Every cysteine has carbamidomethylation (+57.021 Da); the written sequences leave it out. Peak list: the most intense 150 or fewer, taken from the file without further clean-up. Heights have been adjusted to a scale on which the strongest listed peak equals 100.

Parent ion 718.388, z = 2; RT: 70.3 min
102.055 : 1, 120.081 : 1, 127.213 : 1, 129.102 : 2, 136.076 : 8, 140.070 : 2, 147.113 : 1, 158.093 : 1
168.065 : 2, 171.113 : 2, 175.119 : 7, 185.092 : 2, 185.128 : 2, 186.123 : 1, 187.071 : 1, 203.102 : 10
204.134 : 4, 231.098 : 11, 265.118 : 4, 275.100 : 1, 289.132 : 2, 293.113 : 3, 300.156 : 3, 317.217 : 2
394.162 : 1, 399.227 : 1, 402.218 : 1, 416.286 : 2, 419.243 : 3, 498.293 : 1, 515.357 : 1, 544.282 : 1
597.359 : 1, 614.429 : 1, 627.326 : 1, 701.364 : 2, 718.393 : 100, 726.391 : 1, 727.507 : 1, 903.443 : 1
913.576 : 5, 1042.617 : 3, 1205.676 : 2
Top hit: TEYEGELVVVIGK
Probability: 0.99
Alternative assignments: -
Mods: none | Elemental formula: C65H106N14O22 | Theoretical neutral mass: 1434.7606 Da | Bonds covered: 10 of 12 | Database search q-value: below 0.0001 | Neutral mass: 1434.761 Da | Order not fixed by the main ion series: T1-E2, G5-E6
Fragment matches:
102.055 → E immonium
129.102 → y1-H2O
136.076 → Y immonium
147.113 → y1
171.113 → internal-IG
186.123 → y2-H2O
187.071 → internal-EG
203.102 → a2
204.134 → y2
231.098 → b2
265.118 → internal-EY-CO
293.113 → internal-EY
300.156 → internal-GEL
317.217 → y3
394.162 → b3
399.227 → internal-GELV
416.286 → y4
515.357 → y5
614.429 → y6
718.393 → prec++
727.507 → y7
913.576 → y9
1042.617 → y10
1205.676 → y11

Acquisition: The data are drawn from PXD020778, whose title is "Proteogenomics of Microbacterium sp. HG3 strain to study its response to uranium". Sample species: Microbacterium sp. Sample details: strain: HG3. Proteins were proteolysed with trypsin. Run on Q Exactive HF.